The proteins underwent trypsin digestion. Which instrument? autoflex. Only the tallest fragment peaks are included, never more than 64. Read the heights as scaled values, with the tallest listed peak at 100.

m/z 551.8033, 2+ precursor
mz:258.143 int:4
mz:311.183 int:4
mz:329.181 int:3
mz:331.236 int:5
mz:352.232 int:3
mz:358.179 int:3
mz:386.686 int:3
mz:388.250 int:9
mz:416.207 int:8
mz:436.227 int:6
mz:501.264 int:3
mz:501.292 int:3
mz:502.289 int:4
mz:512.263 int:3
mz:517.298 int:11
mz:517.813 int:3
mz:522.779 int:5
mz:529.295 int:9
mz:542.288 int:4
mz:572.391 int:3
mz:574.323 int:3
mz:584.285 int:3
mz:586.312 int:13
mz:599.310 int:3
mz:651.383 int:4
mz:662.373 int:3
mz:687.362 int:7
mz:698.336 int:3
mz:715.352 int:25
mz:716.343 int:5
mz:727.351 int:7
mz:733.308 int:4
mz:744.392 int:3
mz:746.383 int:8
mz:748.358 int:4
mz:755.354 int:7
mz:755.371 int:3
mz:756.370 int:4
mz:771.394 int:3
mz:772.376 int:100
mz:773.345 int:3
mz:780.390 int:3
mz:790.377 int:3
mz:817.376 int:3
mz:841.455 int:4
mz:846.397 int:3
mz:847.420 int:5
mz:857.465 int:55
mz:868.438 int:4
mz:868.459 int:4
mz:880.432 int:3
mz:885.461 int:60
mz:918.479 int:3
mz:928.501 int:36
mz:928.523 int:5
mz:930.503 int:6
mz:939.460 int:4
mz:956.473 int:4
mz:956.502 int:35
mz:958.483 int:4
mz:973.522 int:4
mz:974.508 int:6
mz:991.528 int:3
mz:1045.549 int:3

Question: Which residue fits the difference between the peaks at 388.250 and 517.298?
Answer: The peaks are 129.048 apart, matching glutamate (E) with residue mass 129.043.

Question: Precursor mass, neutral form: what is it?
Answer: Neutral mass = 2 × (m/z − 1.00728) = 1101.592 Da.

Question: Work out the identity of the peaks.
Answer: 331.236 is y3; 388.250 is y4; 517.298 is y5; 574.323 is y6; 847.420 is y8; 416.207 is b3; 529.295 is b4; 586.312 is b5; 715.352 is b6; 358.179 is b6(2+); 772.376 is b7; 386.686 is b7(2+); 885.461 is b8; 956.502 is b9; 928.501 is y9-H2O; 512.263 is b4-NH3; 698.336 is b6-NH3; 755.354 is b7-NH3; 868.438 is b8-NH3; 939.460 is b9-NH3; 501.292 is a4; 687.362 is a6; 857.465 is a8

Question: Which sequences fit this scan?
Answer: RVC[+57.0215]LGEGLAK
Probability correct: 0.99